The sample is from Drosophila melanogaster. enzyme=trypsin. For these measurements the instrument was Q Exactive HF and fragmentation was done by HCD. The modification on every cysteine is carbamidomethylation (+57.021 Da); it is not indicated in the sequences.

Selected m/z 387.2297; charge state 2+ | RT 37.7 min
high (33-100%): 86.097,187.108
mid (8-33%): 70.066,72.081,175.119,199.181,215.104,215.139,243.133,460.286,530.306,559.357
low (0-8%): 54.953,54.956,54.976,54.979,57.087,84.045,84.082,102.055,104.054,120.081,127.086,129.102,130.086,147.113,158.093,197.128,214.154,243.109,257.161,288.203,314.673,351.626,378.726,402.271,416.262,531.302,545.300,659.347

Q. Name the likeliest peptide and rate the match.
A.
- DVVSVVR - 0.85

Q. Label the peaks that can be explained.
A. 72.08 is immonium V; 158.09 is y1-NH3; 175.12 is y1; 187.11 is a2; 215.10 is b2; 257.16 is y2-NH3; 460.29 is y4; 559.36 is y5

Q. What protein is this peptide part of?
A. Ornithine aminotransferase, mitochondrial (Oat, Q9VW26), residues 360 to 366.